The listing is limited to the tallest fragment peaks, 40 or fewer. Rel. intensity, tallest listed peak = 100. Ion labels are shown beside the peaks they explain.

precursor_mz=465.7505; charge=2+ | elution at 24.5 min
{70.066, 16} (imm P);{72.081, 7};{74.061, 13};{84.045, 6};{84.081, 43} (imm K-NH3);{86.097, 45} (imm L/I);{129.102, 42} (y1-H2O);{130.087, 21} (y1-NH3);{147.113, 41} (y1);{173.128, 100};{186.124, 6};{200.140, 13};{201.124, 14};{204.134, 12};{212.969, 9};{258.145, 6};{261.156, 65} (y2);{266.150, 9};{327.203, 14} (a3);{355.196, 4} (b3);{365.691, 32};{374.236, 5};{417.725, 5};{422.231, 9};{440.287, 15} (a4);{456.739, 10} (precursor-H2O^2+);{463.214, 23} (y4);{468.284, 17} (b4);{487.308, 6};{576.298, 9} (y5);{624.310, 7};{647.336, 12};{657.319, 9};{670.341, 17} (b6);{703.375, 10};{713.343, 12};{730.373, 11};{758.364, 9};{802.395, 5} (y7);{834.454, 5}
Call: KPQ[Deamidated]IDSNK
Assignment confidence: high, 95%
Molecular formula: C39H67N11O15
Explained intensity: 54%
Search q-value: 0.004
Species: Bos taurus
Observed mass: 929.486 Da
Residues whose order the peaks leave open: P2-Q3, D5-S6

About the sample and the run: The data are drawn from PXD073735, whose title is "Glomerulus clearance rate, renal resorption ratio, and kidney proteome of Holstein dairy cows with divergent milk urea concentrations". Source species: Bos taurus. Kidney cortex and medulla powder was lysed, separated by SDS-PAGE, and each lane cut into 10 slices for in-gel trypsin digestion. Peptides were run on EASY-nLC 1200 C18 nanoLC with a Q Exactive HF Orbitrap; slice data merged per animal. Protein cleavage by trypsin. Recorded on Q Exactive HF.